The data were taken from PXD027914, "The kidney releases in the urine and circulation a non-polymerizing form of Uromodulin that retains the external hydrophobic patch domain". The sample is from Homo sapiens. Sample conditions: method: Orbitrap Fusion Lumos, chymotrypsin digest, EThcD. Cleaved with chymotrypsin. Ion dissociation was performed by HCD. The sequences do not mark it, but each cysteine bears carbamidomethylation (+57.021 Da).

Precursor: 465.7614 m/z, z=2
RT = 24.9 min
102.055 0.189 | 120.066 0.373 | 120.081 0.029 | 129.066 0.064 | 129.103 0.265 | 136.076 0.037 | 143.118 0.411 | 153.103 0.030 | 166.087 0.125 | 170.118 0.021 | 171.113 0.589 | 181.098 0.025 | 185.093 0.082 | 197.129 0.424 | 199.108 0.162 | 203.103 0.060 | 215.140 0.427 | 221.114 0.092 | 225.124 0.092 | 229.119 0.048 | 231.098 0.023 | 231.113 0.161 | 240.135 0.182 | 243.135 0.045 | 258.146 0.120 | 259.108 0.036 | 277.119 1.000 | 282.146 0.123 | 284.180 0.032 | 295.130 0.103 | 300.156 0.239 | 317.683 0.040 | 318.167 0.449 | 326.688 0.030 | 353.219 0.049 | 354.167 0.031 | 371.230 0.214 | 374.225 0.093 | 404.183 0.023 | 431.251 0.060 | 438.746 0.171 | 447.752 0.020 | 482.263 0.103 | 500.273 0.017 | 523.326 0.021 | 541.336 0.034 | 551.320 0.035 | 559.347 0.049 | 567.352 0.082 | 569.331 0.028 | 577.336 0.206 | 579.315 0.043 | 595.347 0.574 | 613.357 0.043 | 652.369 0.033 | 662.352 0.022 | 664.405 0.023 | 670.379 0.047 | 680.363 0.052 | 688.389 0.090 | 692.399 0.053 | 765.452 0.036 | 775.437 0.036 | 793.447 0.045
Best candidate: EIEKIPTT, 0.99
Formula: C41H71N9O15; Calculated mass: 929.5070 Da; Precursor mass error: +1.4 ppm; Matched intensity: 40%; Cleavages seen: 6 of 7; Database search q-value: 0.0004; Source protein: Apolipoprotein D (APOD, P05090); Taxon: Homo sapiens
Fragment annotation:
102.055 0.189 a1 | 120.066 0.373 y1 | 120.081 0.029 n/a | 129.066 0.064 n/a | 129.103 0.265 n/a | 136.076 0.037 n/a | 143.118 0.411 n/a | 153.103 0.030 n/a | 166.087 0.125 n/a | 170.118 0.021 n/a | 171.113 0.589 n/a | 181.098 0.025 n/a | 185.093 0.082 n/a | 197.129 0.424 n/a | 199.108 0.162 n/a | 203.103 0.060 y2-H2O | 215.140 0.427 a2 | 221.114 0.092 y2 | 225.124 0.092 b2-H2O | 229.119 0.048 n/a | 231.098 0.023 n/a | 231.113 0.161 n/a | 240.135 0.182 n/a | 243.135 0.045 b2 | 258.146 0.120 n/a | 259.108 0.036 n/a | 277.119 1.000 n/a | 282.146 0.123 n/a | 284.180 0.032 n/a | 295.130 0.103 n/a | 300.156 0.239 y3-H2O | 317.683 0.040 n/a | 318.167 0.449 y3 | 326.688 0.030 n/a | 353.219 0.049 internal IEK-H2O | 354.167 0.031 b3-H2O | 371.230 0.214 internal IEK | 374.225 0.093 n/a | 404.183 0.023 n/a | 431.251 0.060 y4 | 438.746 0.171 n/a | 447.752 0.020 n/a | 482.263 0.103 b4-H2O | 500.273 0.017 b4 | 523.326 0.021 n/a | 541.336 0.034 y5-H2O | 551.320 0.035 n/a | 559.347 0.049 y5 | 567.352 0.082 n/a | 569.331 0.028 n/a | 577.336 0.206 n/a | 579.315 0.043 n/a | 595.347 0.574 b5-H2O | 613.357 0.043 b5 | 652.369 0.033 n/a | 662.352 0.022 n/a | 664.405 0.023 n/a | 670.379 0.047 y6-H2O | 680.363 0.052 n/a | 688.389 0.090 y6 | 692.399 0.053 b6-H2O | 765.452 0.036 n/a | 775.437 0.036 n/a | 793.447 0.045 b7-H2O